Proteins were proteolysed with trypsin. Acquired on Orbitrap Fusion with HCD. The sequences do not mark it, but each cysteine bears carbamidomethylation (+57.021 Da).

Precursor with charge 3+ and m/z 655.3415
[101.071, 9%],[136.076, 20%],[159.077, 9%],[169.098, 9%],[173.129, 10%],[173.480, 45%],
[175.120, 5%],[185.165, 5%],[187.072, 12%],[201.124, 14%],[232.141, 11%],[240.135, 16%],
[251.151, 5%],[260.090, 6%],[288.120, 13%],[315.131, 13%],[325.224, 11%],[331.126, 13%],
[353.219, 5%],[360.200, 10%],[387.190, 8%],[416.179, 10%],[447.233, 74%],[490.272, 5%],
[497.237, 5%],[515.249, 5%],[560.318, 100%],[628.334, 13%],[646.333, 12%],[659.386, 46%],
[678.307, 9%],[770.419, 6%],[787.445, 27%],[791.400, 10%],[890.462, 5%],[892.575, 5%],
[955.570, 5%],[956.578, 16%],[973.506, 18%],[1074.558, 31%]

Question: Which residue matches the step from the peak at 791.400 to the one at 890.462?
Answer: Subtraction gives 99.062, which matches the residue mass of valine (V) (99.068).

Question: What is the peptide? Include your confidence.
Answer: LSLDAQYVTGEQVLSQGR (confident, 99%)

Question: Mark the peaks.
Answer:
  560.318 y5
  447.233 y4
  659.386 y6
  1074.558 y10
  787.445 y7
  136.076 Y immonium
  973.506 y9
  201.124 b2
  628.334 b6
  288.120 int TGE
  315.131 int DAQ
  187.072 int DA
  232.141 y2
  791.400 b7
  360.200 y3
  173.129 a2
  416.179 int TGEQ
  101.071 Q immonium
  159.077 int TG
  387.190 int SLDA
  770.419 y7-NH3
  175.120 y1
  890.462 b8

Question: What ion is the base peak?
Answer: m/z 560.318 corresponds to y5, i.e. the last 5 residues (LSQGR), charge 1+.

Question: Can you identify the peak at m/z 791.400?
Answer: Assignment for m/z 791.400: b7, i.e. the first 7 residues (LSLDAQY), charge 1+.